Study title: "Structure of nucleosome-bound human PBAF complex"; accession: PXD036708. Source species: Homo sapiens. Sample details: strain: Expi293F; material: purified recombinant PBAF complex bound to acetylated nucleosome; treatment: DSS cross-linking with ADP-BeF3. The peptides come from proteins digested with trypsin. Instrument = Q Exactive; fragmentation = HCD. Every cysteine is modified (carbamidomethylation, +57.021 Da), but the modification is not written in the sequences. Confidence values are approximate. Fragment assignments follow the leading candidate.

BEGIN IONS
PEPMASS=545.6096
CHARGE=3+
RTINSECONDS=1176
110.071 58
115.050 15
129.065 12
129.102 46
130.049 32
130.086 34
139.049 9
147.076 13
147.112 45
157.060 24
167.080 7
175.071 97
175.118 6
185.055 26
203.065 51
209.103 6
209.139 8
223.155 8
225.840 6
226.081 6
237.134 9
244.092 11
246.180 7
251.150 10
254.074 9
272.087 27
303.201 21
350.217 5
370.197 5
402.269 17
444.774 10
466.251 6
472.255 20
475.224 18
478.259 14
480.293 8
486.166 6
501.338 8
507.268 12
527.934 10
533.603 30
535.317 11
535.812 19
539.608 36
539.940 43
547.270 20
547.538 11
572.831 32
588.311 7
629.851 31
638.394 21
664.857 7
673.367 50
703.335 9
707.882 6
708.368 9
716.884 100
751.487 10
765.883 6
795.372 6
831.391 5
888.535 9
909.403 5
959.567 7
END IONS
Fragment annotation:
mz,ion
110.071,immonium H
129.102,y1-H2O
130.086,y1-NH3
147.112,y1
175.071,a2
185.055,b2-H2O
203.065,b2
209.103,internal AH
209.139,internal HV-CO
223.155,internal HI-CO
237.134,internal HV
246.180,y2
251.150,internal HI
272.087,b3-H2O
303.201,y3
350.217,internal IHV
402.269,y4
444.774,y8 2+
478.259,y14 3+
480.293,y9 2+
501.338,y5
507.268,y15 3+
535.812,y10-NH3 2+
539.608,p-H2O 3+
539.940,p-NH3 3+
572.831,y11 2+
629.851,y12 2+
638.394,y6
664.857,y13-NH3 2+
673.367,y13 2+
707.882,y14-H2O 2+
708.368,y14-NH3 2+
716.884,y14 2+
888.535,y8
959.567,y9
Peptide candidates: {"DSSSNGQAHIHVVGVK": "99%"}
Mods: none
Monoisotopic mass: 1633.8172 Da
Precursor error: -6.3 ppm
Bond coverage: 13 of 15
Source protein: AT-rich interactive domain-containing protein 2 (ARID2, Q68CP9)
Location: 585-600